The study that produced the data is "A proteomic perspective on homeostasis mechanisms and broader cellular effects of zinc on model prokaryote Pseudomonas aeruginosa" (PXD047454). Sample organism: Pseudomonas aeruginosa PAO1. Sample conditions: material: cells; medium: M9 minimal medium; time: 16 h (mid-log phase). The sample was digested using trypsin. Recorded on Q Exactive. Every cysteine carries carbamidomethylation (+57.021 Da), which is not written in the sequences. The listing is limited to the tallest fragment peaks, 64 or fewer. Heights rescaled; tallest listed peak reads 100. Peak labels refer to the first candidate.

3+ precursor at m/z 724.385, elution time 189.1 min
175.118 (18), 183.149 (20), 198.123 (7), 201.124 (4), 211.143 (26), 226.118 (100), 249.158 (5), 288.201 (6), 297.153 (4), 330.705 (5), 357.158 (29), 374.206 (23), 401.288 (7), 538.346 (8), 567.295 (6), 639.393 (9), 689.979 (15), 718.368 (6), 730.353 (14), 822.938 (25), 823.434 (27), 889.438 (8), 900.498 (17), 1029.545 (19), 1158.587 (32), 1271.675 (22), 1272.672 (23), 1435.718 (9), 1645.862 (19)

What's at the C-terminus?
The residue is arginine (R).

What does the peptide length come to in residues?
Residues: 18.

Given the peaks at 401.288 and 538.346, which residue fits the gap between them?
Gap 137.058: histidine (H), residue mass 137.059.

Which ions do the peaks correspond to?
175.118 (y1 +R), 288.201 (y2 +L), 401.288 (y3 +I), 538.346 (y4 +H), 639.393 (y5 +T), 900.498 (y7 +NF), 1029.545 (y8 +E), 1158.587 (y9 +E), 1271.675 (y10 +I), 822.938 (y13++ +PLY), 718.368 (prec-H2O+++), 297.153 (internal APQ), 357.158 (internal PQM), 374.206 (internal PLY), 567.295 (internal PQMPL), 730.353 (internal PQMPLY), 823.434 (y13++ 13C), 1272.672 (y10 13C)

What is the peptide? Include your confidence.
VAPQMPLYIEENFTHILR (99%)

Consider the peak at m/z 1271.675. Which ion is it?
The annotation at m/z 1271.675 is y10, which stands for the last 10 residues (IEENFTHILR), charge 1+.

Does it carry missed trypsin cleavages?
Missed cleavages: none.

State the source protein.
OxyR (oxyR, Q9HTL4), residues 116 to 133.